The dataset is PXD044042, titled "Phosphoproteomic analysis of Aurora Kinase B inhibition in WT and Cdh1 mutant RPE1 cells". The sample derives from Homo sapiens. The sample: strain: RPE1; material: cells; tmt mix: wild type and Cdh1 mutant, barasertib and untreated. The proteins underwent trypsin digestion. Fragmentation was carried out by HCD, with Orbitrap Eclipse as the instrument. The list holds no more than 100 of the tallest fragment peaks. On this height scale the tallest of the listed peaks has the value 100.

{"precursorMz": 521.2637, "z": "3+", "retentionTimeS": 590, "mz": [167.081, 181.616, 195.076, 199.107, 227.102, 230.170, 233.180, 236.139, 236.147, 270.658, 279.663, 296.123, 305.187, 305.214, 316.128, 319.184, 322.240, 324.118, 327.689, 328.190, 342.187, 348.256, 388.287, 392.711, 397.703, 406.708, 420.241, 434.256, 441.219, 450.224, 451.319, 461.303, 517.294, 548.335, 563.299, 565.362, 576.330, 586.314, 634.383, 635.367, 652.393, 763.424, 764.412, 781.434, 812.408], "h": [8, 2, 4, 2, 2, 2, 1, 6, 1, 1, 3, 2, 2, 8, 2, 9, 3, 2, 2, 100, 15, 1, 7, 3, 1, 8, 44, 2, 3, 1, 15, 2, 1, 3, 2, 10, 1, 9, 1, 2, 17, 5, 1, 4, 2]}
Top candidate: (+304.21)-DPS(+79.97)PESNK(+304.21) [99%]
PTMs: a TMTpro tag on the N-terminus, phosphorylation on S3 and a TMTpro tag on K8
Theoretical neutral mass: 1560.7682 Da
Matched intensity: 38%
Cleavages seen: 6 of 7
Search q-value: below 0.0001
Protein: Polyhomeotic-like protein 3 (PHC3, Q8NDX5)
Position in protein: 261-268
Species: Homo sapiens
Residues whose order the peaks leave open: S3-P4
Matched peaks:
305.21 → intact tag
420.24 → b1+
451.32 → y1+
517.29 → b2+
548.34 → y2-NH3+
565.36 → y2+
586.31 → b3-H3PO4+
634.38 → y3-H2O+
635.37 → y3-NH3+
652.39 → y3+
763.42 → y4-H2O+
764.41 → y4-NH3+
781.43 → y4+
812.41 → b5-H3PO4+